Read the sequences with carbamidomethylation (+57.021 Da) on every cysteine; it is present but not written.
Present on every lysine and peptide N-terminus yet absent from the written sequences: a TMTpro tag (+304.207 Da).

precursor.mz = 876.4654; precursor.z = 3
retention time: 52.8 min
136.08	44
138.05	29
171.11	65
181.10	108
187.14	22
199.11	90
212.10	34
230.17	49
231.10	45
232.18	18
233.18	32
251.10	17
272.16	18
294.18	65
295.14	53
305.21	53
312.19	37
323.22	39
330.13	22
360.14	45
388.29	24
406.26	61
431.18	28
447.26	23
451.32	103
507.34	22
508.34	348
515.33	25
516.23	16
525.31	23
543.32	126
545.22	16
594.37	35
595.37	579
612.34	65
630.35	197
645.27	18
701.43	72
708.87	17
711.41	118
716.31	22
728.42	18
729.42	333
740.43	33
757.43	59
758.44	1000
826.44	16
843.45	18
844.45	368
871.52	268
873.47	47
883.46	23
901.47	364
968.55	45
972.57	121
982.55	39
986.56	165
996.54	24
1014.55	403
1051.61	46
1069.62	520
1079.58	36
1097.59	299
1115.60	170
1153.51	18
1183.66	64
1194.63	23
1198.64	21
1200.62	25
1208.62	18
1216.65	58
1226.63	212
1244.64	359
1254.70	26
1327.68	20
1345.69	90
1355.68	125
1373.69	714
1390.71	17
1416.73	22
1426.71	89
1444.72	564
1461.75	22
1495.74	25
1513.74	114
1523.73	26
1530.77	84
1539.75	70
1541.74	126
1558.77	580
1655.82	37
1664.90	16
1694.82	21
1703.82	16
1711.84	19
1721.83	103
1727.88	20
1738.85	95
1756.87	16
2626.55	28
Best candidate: THSVN[Deamidated]GITEEANPTIYSGK
How sure: 0.99
Molecular formula: C102[13C]14H185N25[15N]4O39
Calculated mass: 2626.3736 Da
Precursor error: +0.3 ppm
Matched intensity: 89%
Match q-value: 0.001
Measured neutral mass: 2626.374 Da
Stretches of unproven order: none
Peak labels:
| m/z | ion |
|---|---|
| 451.32 | y1 |
| 508.34 | y2 |
| 595.37 | y3 |
| 758.44 | y4 |
| 871.52 | y5 |
| 972.57 | y6 |
| 1069.62 | y7 |
| 1183.66 | y8 |
| 1254.70 | y9 |
| 406.26 | b1 |
| 543.32 | b2 |
| 272.16 | b2^2 |
| 630.35 | b3 |
| 729.42 | b4 |
| 844.45 | b5 |
| 901.47 | b6 |
| 1014.55 | b7 |
| 1115.60 | b8 |
| 1244.64 | b9 |
| 1373.69 | b10 |
| 1444.72 | b11 |
| 1558.77 | b12 |
| 1655.82 | b13 |
| 1756.87 | b14 |
| 740.43 | y4-H2O |
| 1051.61 | y7-H2O |
| 525.31 | b2-H2O |
| 612.34 | b3-H2O |
| 711.41 | b4-H2O |
| 826.44 | b5-H2O |
| 883.46 | b6-H2O |
| 996.54 | b7-H2O |
| 1097.59 | b8-H2O |
| 1226.63 | b9-H2O |
| 1355.68 | b10-H2O |
| 1426.71 | b11-H2O |
| 1541.74 | b12-NH3 |
| 1738.85 | b14-H2O |
| 515.33 | a2 |
| 701.43 | a4 |
| 873.47 | a6 |
| 986.56 | a7 |
| 1216.65 | a9 |
| 1345.69 | a10 |
| 1416.73 | a11 |
| 1530.77 | a12 |
| 171.11 | int(GI) |
| 181.10 | int(PT-H2O) |
| 199.11 | int(PT) |
| 212.10 | int(NP) |
| 231.10 | int(TE) |
| 251.10 | int(YS) |
| 294.18 | int(PTI-H2O) |
| 312.19 | int(PTI) |
| 330.13 | int(EEA) |
| 360.14 | int(TEE) |
| 431.18 | int(TEEA) |
| 136.08 | Y immonium |
| 305.21 | tag ion |

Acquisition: The analysed material came from Rattus norvegicus. Sample details: material: hippocampus; time: aged (70 weeks old at start); tmt mix: ethanol gavage and water gavage rats; fraction: 18. Protease for the digest: trypsin. Note that the instrument was Q Exactive HF.